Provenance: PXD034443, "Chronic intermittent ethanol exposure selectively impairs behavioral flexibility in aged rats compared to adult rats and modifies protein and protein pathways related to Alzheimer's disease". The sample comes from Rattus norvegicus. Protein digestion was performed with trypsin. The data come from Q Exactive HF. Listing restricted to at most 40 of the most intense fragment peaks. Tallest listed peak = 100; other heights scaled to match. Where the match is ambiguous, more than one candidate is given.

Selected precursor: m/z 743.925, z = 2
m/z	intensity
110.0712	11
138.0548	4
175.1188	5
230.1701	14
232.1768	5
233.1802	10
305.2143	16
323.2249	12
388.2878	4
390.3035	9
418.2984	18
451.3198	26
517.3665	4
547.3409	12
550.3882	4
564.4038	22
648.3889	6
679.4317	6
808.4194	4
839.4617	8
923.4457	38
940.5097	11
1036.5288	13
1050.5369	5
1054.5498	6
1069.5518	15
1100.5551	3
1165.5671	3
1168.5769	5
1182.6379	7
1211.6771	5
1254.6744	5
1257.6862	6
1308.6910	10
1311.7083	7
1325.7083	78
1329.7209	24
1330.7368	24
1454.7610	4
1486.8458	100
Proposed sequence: [TMTpro]-IETC[Carbamidomethyl]DIK[TMTpro], 99%
Elemental formula: C52[13C]14H113N11[15N]4O20S
Calculated monoisotopic mass: 1485.8358 Da
Explained intensity: 53%
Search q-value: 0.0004
Protein: Lipoyl amidotransferase LIPT1, mitochondrial (Lipt1, A0A8I5ZRJ8)
Species: Rattus norvegicus
Measured neutral mass: 1485.835 Da
Peak labels:
110.0712	11	unknown
138.0548	4	unknown
175.1188	5	unknown
230.1701	14	unknown
232.1768	5	unknown
233.1802	10	unknown
305.2143	16	whole tag
323.2249	12	unknown
388.2878	4	unknown
390.3035	9	a1
418.2984	18	b1
451.3198	26	y1
517.3665	4	unknown
547.3409	12	b2
550.3882	4	unknown
564.4038	22	y2
648.3889	6	b3
679.4317	6	y3
808.4194	4	b4
839.4617	8	y4
923.4457	38	b5
940.5097	11	y5
1036.5288	13	b6
1050.5369	5	unknown
1054.5498	6	unknown
1069.5518	15	y6
1100.5551	3	unknown
1165.5671	3	unknown
1168.5769	5	unknown
1182.6379	7	unknown
1211.6771	5	unknown
1254.6744	5	unknown
1257.6862	6	unknown
1308.6910	10	unknown
1311.7083	7	unknown
1325.7083	78	unknown
1329.7209	24	unknown
1330.7368	24	unknown
1454.7610	4	unknown
1486.8458	100	precursor